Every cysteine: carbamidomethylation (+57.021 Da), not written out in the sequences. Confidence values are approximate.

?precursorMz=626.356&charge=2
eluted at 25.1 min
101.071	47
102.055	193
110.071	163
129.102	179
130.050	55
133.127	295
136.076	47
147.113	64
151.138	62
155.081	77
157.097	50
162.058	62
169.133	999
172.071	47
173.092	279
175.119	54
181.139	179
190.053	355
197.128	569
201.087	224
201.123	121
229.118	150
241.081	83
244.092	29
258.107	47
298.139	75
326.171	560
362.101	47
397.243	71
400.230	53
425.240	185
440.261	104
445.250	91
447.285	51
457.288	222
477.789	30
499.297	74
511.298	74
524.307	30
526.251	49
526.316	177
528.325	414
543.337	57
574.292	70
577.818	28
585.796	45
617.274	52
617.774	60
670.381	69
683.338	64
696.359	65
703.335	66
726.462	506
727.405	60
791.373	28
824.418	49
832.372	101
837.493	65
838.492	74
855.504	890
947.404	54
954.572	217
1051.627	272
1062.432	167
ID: AEPVEVVAPRGK, 0.99
PTMs: none; Formula: C55H94N16O17; Share of listed intensity explained: 49%; From protein: Poly [ADP-ribose] polymerase 1 (PARP1, P09874); Precursor neutral mass: 1250.697 Da; Order taken from the database: A1-E2, P9-G11
What each peak is: 855.50 y8, 326.17 int. EPV, 726.46 y7, 528.33 y5, 173.09 a2, 1051.63 y10, 201.09 b2, 457.29 y4, 954.57 y9, 102.06 imm. E, 425.24 int. PVEV, 129.10 y1-18, 526.32 y10^2+, 440.26 y4-17, 298.14 b3, 511.30 y5-17, 837.49 y8-18, 147.11 y1, 526.25 b5, 524.31 int. PVEVV, 477.79 y9^2+

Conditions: Sample species: Homo sapiens. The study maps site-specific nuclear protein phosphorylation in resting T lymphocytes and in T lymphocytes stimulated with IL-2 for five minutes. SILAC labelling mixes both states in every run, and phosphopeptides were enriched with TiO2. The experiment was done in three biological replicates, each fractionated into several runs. The sample: material: T lymphocyte nuclei; extract: TiO2 phosphopeptide enrichment; silac mix: resting vs IL-2 stimulated 5 min. The peptides come from proteins digested with trypsin. Fragmentation mode: HCD.